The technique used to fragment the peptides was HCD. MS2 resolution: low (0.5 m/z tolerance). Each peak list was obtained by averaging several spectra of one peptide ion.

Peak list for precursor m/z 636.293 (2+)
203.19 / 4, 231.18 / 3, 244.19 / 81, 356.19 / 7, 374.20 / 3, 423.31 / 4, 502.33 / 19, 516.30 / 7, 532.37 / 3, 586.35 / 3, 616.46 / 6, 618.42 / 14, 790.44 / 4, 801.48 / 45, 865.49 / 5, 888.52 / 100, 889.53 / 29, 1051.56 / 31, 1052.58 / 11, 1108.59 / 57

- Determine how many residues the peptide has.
  Residue count: 11.

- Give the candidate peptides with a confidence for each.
  - YGYSDALEEPK - 0.99

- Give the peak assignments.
  244.19 = y(2), 502.33 = y(4), 801.48 = y(7), 888.52 = y(8), 1051.56 = y(9), 1108.59 = y(10), 586.35 = b(5), 203.19 = b(2)-H2O, 356.19 = a(3), 889.53 = y(8) isotope, 1052.58 = y(9) isotope

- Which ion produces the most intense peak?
  The ion observed at m/z 888.52 is y(8). It represents the last 8 residues (SDALEEPK), charge 1+.

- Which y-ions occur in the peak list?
  y2, y4, y7, y8, y9 and y10.